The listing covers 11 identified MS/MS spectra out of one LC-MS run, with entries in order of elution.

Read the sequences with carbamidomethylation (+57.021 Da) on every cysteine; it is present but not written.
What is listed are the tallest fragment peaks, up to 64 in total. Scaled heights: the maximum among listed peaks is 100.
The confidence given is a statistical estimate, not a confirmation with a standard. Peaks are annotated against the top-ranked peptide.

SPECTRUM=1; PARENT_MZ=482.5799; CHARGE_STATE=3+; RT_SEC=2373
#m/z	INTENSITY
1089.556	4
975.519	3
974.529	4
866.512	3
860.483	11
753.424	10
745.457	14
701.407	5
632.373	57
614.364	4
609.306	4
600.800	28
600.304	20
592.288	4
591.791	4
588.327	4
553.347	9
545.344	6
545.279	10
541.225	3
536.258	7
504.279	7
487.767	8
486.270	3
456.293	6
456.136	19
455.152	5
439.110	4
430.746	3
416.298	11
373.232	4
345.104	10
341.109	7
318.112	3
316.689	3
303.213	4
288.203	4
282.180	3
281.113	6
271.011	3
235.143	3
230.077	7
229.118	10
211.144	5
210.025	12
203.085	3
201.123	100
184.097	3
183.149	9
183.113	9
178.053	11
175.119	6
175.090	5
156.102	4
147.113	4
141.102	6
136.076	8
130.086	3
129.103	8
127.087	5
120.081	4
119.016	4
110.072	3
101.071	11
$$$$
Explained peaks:
147.113,y1
303.213,y2
416.298,y3
545.344,y4
632.373,y5
316.689,y5++
745.457,y6
373.232,y6++
860.483,y7
430.746,y7++
974.529,y8
487.767,y8++
1089.556,y9
545.279,y9++
609.306,y10++
229.118,b2
129.103,y1-H2O
130.086,y1-NH3
614.364,y5-H2O
600.304,y10-H2O++
600.800,y10-NH3++
201.123,a2
230.077,int N(deam)N
345.104,int N(deam)ND
486.270,int SELR
101.071,imm(Q)
Ranking: {"DLQN(deam)NDISELRK": "very strong"}
Calculated monoisotopic mass: 1444.7158 Da
Explained intensity: 62%
Cleavages seen: 10 of 11
Source protein: Biglycan (BGN, P21810)
Taxon: Homo sapiens

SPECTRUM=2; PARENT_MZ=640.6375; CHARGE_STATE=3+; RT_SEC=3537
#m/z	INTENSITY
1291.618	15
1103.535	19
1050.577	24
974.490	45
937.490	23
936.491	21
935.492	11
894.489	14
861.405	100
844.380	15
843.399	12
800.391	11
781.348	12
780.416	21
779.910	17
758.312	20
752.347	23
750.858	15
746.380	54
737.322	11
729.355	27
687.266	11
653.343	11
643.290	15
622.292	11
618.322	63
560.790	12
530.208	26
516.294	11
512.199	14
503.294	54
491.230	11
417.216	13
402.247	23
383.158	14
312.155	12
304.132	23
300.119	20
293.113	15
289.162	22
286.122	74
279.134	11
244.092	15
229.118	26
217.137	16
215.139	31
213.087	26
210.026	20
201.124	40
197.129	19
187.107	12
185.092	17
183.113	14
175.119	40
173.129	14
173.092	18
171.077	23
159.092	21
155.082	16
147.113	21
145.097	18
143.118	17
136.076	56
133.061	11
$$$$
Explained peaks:
175.119,y1
289.162,y2
402.247,y3
503.294,y4
618.322,y5
746.380,y6
861.405,y7
974.490,y8
1103.535,y9
1291.618,y11
752.347,y13++
173.092,b2
304.132,b3
417.216,b4
729.355,y6-NH3
843.399,y7-H2O
844.380,y7-NH3
155.082,b2-H2O
286.122,b3-H2O
145.097,a2
185.092,int PD-CO
197.129,int TI-H2O
201.124,int ID-CO
213.087,int PD
215.139,int TI
229.118,int ID
244.092,int DQ
300.119,int PDS
530.208,int PDSTE
643.290,int PDSTEI
Ranking: {"ATMLPDSTEIDQDTINR": "very strong"}
Calculated monoisotopic mass: 1918.8942 Da
Explained intensity: 62%
Cleavages seen: 13 of 16
Source protein: Collagen alpha-2(VI) chain (COL6A2, P12110)
Taxon: Homo sapiens

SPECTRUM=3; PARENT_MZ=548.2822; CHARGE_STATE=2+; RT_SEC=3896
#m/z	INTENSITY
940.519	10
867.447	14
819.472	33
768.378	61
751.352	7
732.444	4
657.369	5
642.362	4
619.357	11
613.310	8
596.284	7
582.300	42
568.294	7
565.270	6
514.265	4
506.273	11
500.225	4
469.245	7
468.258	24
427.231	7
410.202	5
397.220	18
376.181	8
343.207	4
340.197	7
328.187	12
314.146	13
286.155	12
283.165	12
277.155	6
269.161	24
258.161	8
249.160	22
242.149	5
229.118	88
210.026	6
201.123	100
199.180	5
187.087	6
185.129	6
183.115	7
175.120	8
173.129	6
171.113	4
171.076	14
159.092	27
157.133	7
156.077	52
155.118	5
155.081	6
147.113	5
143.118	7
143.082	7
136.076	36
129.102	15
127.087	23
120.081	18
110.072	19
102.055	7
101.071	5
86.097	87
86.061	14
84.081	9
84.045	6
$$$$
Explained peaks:
156.077,y1
269.161,y2
340.197,y3
397.220,y4
468.258,y5
582.300,y6
768.378,y7
867.447,y8
229.118,b2
328.187,b3
514.265,b4
565.270,y6-NH3
751.352,y7-NH3
376.181,y7-NH3++
201.123,a2
157.133,int AL-CO
185.129,int AL
242.149,int GAL
258.161,int VW-CO
286.155,int VW
314.146,int NAGA
86.097,imm(L/I)
110.072,imm(H)
159.092,imm(W)
Ranking: {"N(deam)LVWNAGALH": "very strong"}
Calculated monoisotopic mass: 1094.5509 Da
Explained intensity: 63%
Cleavages seen: 8 of 9
Source protein: Collagen alpha-1(VI) chain (COL6A1, P12109)
Taxon: Homo sapiens

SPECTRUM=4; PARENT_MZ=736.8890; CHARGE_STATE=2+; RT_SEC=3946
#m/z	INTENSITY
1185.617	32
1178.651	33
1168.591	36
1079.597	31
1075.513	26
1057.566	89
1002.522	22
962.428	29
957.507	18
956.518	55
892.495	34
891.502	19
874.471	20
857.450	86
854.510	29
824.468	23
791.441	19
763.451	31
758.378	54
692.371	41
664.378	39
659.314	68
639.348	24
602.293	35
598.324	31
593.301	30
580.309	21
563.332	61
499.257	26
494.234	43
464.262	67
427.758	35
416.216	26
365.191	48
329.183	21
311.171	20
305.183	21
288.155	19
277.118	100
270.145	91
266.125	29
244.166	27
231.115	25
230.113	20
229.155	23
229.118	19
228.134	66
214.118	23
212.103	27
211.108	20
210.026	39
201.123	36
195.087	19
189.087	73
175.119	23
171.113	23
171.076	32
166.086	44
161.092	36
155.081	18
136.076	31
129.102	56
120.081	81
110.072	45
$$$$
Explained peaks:
166.086,y1
602.293,y5
659.314,y6
758.378,y7
857.450,y8
956.518,y9
1057.566,y10
1185.617,y11
189.087,b2
288.155,b3
416.216,b4
1178.651,b12
277.118,y2-H2O
1168.591,y11-NH3
171.076,b2-H2O
270.145,b3-H2O
598.324,b6-H2O
161.092,a2
171.113,int AV
195.087,int GH
201.123,int TV
211.108,int VE-H2O
212.103,int QT-H2O
228.134,int VQ
229.118,int VE
230.113,int QT
266.125,int GHA
311.171,int VQT-H2O
329.183,int VQT
365.191,int VGHA
110.072,imm(H)
120.081,imm(F)
Ranking: {"TSVQTVVVGHAVEF": "very strong"}
Calculated monoisotopic mass: 1471.7671 Da
Explained intensity: 59%
Cleavages seen: 10 of 13
Source protein: Basement membrane-specific heparan sulfate proteoglycan core protein (HSPG2, P98160)
Taxon: Homo sapiens

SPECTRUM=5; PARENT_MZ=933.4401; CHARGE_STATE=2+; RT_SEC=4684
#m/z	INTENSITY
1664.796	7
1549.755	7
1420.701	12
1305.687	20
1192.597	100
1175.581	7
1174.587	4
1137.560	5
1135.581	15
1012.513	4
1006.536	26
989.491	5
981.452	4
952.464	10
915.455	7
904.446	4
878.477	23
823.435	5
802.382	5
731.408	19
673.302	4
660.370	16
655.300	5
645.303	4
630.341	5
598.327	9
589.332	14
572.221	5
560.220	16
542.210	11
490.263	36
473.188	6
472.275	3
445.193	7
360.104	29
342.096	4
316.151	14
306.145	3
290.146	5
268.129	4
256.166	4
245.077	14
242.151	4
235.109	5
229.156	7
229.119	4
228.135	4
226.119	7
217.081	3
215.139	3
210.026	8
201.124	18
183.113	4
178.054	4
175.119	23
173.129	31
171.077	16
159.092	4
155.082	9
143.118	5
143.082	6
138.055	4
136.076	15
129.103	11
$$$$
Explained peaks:
175.119,y1
290.146,y2
490.263,y4
589.332,y5
660.370,y6
731.408,y7
878.477,y8
1006.536,y9
1135.581,y10
1192.597,y11
1305.687,y12
1420.701,y13
1549.755,y14
1664.796,y15
201.124,b2
316.151,b3
445.193,b4
560.220,b5
673.302,b6
1174.587,y11-H2O
1175.581,y11-NH3
183.113,b2-H2O
542.210,b5-H2O
655.300,b6-H2O
173.129,a2
143.082,int AA
217.081,int DE-CO
229.119,int ID
242.151,int AAV
245.077,int DE
342.096,int DED-H2O
360.104,int DED
473.188,int IDED
Ranking: {"SIDEDIGEQFAAVSLDR via the M+1 peak": "strong"}
Calculated monoisotopic mass: 1863.8850 Da
Explained intensity: 73%
Cleavages seen: 14 of 16
Source protein: Laminin subunit alpha-5 (LAMA5, O15230)
Taxon: Homo sapiens

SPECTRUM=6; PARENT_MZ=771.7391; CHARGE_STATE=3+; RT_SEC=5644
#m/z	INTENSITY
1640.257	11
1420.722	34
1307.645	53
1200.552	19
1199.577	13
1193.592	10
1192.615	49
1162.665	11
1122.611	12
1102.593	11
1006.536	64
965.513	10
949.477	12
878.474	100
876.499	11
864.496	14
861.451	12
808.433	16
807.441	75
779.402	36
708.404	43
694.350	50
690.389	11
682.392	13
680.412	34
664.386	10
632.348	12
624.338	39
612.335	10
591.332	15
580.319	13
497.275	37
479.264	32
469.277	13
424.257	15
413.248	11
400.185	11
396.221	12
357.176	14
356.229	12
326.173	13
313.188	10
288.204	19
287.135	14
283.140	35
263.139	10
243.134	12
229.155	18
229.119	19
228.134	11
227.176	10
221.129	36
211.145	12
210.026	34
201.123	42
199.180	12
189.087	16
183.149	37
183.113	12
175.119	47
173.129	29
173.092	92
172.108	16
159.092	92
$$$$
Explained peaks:
175.119,y1
288.204,y2
580.319,y4
694.350,y5
807.441,y6
878.474,y7
1006.536,y8
1192.615,y9
1307.645,y10
1420.722,y11
287.135,b3
497.275,b5
779.402,b8
861.451,y7-NH3
479.264,b5-H2O
1102.593,b11-H2O
469.277,a5
183.149,int PL-CO
199.180,int IL-CO
201.123,int LD-CO
211.145,int PL
227.176,int IL
228.134,int NI
229.119,int LD
243.134,int EI
283.140,int PAN
313.188,int QAL
624.338,int PANILD
159.092,imm(W)
Ranking: {"QGTPLPANILDWQALNYEIR via the M+1 peak": "strong"}
Calculated monoisotopic mass: 2311.1961 Da
Explained intensity: 61%
Cleavages seen: 13 of 19
Source protein: Serum amyloid P-component (APCS, P02743)
Taxon: Homo sapiens

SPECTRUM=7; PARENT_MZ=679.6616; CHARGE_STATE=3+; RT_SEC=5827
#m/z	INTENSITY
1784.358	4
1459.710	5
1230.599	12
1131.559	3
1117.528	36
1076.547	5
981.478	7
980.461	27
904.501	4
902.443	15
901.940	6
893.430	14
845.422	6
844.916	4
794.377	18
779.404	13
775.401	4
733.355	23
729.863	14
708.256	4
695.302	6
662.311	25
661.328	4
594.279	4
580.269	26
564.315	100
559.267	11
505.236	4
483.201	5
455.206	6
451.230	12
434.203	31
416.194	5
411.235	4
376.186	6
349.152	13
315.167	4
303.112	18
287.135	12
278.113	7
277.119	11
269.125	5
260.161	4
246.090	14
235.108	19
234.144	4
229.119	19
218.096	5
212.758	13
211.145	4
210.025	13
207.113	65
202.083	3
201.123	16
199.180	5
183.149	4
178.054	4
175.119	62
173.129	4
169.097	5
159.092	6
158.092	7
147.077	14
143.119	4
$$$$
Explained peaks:
451.230,y3
580.269,y4
695.302,y5
794.377,y6
893.430,y7
980.461,y8
1117.528,y9
559.267,y9++
1230.599,y10
729.863,y12++
779.404,y13++
844.916,y14++
901.940,y15++
235.108,b2
349.152,b3
277.119,y2-H2O
434.203,y3-NH3
902.443,b8-H2O
207.113,a2
201.123,int DI-CO
218.096,int NM-CO
229.119,int DI
246.090,int NM
278.113,int YN
845.422,y14++ isotope
Ranking: {"AYNMVDIIHSVVDEREF": "very strong"}
Calculated monoisotopic mass: 2035.9673 Da
Explained intensity: 50%
Cleavages seen: 12 of 16
Source protein: Propionyl-CoA carboxylase beta chain, mitochondrial (PCCB, P05166)
Taxon: Homo sapiens

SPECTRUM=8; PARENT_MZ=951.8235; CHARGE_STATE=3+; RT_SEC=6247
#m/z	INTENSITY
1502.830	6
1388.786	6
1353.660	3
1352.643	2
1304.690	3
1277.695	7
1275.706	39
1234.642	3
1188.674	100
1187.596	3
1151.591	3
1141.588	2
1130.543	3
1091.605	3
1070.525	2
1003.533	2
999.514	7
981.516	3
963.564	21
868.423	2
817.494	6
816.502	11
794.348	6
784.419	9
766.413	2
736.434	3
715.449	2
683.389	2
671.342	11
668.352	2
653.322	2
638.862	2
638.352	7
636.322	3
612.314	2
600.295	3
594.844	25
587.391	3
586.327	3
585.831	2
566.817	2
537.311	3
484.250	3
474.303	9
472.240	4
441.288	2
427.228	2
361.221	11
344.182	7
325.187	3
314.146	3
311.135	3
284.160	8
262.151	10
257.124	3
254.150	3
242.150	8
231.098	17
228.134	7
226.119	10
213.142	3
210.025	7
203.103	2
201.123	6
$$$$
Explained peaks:
262.151,y2
361.221,y3
474.303,y4
587.391,y5
715.449,y6
816.502,y7
963.564,y8
1091.605,y9
1188.674,y10
594.844,y10++
1275.706,y11
638.352,y11++
1388.786,y12
1502.830,y13
231.098,b2
344.182,b3
472.240,b4
600.295,b5
671.342,b6
784.419,b7
999.514,b9
1130.543,b10
1187.596,b11
537.311,y9-H2O++
585.831,y10-H2O++
586.327,y10-NH3++
653.322,b6-H2O
766.413,b7-H2O
981.516,b9-H2O
203.103,a2
201.123,int LS
226.119,int PQ
228.134,int NL
242.150,int LQ
257.124,int QQ
Ranking: {"TELQQALSQMGYNLSPQFTQLLVSR via the M+1 peak": "strong"}
Calculated monoisotopic mass: 2851.4538 Da
Explained intensity: 79%
Cleavages seen: 21 of 24
Source protein: Peflin (PEF1, Q9UBV8)
Taxon: Homo sapiens

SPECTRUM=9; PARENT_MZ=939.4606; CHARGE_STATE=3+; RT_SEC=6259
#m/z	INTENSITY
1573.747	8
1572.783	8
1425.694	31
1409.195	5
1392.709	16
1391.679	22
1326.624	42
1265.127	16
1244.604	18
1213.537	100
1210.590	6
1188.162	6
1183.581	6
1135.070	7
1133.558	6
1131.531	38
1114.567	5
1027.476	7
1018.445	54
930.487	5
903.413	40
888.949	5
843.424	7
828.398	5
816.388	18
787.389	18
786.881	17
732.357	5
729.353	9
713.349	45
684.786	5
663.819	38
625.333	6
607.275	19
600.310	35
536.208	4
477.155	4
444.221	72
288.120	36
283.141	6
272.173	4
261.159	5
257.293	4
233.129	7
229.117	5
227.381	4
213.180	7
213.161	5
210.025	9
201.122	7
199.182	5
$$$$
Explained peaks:
288.120,y3
444.221,y4
600.310,y6
729.353,y7
816.388,y8
903.413,y9
1018.445,y10
1131.531,y11
1244.604,y12
1391.679,y13
625.333,b6
1027.476,b10
1213.537,b12
1326.624,b13
1425.694,b14
1265.127,b24++
233.129,a2
201.122,int VE-CO
213.161,int IV
229.117,int VE
261.159,int FL
Ranking: {"YPPPAVESDAADIVFLIDSSEGVRPDG": "strong"}
Calculated monoisotopic mass: 2815.3552 Da
Explained intensity: 67%
Cleavages seen: 14 of 26
Source protein: Collagen alpha-3(VI) chain (COL6A3, P12111)
Taxon: Homo sapiens

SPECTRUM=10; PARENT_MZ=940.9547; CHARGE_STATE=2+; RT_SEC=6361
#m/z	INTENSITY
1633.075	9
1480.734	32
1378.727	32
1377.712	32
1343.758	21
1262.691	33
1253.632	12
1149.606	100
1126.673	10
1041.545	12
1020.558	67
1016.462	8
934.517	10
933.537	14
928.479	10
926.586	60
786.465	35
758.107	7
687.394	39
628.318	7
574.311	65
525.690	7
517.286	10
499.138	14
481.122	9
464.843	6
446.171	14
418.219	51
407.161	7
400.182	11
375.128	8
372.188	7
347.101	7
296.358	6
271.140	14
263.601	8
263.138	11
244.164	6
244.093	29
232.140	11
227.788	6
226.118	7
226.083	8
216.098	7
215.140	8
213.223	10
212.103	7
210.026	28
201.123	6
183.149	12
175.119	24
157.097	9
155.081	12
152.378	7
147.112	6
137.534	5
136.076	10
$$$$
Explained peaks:
175.119,y1
232.140,y2
418.219,y3
517.286,y4
574.311,y5
687.394,y6
786.465,y7
933.537,y8
1020.558,y9
1149.606,y10
1262.691,y11
1377.712,y12
157.097,int GV
216.098,int NE-CO
226.083,int NE-H2O
244.093,int NE
1378.727,y12 isotope
Ranking: {"VNECDIESFVLGVWGR via the M+1 peak": "strong"}
Calculated monoisotopic mass: 1878.8934 Da
Explained intensity: 55%
Cleavages seen: 12 of 15
Source protein: Tubulointerstitial nephritis antigen-like (TINAGL1, Q9GZM7)
Taxon: Homo sapiens

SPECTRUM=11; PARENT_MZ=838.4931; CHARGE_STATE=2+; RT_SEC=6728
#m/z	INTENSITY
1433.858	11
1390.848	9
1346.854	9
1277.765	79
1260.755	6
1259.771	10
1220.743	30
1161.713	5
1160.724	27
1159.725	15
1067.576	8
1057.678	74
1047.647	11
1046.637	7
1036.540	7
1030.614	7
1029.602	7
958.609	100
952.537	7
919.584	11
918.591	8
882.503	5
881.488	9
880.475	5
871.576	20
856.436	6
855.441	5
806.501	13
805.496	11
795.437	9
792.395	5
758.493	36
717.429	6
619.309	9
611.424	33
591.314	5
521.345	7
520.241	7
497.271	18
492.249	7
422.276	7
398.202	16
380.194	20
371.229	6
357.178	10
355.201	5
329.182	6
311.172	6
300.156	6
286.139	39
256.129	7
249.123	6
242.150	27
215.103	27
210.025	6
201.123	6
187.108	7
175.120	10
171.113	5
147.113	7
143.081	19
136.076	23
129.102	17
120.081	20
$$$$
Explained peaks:
175.120,y1
611.424,y5
758.493,y6
871.576,y7
958.609,y8
1057.678,y9
1220.743,y10
1277.765,y11
1390.848,y12
215.103,b2
286.139,b3
619.309,b6
187.108,a2
591.314,a6
171.113,int LG
201.123,int SL
242.150,int ALG
300.156,int DAL
357.178,int DALG
120.081,imm(F)
136.076,imm(Y)
Ranking: {"VDALGYVSLFPLLLR": "very strong"}
Calculated monoisotopic mass: 1674.9709 Da
Explained intensity: 59%
Cleavages seen: 10 of 14
Source protein: Mannosyl-oligosaccharide glucosidase (MOGS, Q13724)
Taxon: Homo sapiens

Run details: Sample species: Homo sapiens. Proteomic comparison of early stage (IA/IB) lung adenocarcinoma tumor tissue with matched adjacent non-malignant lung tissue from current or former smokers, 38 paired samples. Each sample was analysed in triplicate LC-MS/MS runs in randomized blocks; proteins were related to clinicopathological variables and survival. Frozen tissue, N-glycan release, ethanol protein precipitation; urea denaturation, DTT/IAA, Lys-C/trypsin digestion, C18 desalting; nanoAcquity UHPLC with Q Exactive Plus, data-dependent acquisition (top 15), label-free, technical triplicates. Sample conditions: material: lung tissue; clinical group: lung adenocarcinoma tumor; method: nanoLC-MS/MS, Q Exactive Plus, data-dependent, label-free. Fragmentation was carried out by HCD.